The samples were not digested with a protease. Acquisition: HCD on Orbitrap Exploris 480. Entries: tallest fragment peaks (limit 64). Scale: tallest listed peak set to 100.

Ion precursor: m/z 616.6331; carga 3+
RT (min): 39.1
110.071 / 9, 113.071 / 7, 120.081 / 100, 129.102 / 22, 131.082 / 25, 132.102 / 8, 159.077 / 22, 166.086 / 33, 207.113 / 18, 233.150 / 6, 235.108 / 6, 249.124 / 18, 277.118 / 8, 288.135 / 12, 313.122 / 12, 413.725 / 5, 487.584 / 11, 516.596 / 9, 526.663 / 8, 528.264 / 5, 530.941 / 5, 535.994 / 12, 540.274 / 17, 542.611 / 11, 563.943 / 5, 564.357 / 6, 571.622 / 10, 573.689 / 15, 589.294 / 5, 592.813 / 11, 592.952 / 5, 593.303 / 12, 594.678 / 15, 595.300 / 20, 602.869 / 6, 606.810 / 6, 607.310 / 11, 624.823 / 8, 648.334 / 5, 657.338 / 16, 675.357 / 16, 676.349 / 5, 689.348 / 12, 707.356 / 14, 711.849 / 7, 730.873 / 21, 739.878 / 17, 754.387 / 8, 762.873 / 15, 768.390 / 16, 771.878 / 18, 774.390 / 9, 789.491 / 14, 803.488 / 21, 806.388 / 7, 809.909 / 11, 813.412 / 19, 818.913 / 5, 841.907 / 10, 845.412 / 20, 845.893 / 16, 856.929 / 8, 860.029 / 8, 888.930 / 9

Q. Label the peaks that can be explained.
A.
y1 166.09
y2 313.12
y8^2+ 528.26
y11^2+ 707.36
y12^2+ 771.88
y13^2+ 845.41
y13^3+ 563.94
y14^2+ 888.93
y14^3+ 592.95
b2 159.08
b12^2+ 711.85
b13^2+ 768.39
b14^2+ 841.91
y2-CH4SO 249.12
y11-CH4SO^2+ 675.36
y12-CH4SO^2+ 739.88
y12-H2O^2+ 762.87
y13-CH4SO^2+ 813.41
y14-CH4SO^2+ 856.93
b3-H2O 288.14
a2 131.08
precursor-CH4SO^3+ 595.30
F immonium 120.08

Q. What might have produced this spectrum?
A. ASFETKESRKEELM[+15.9949]F - very strong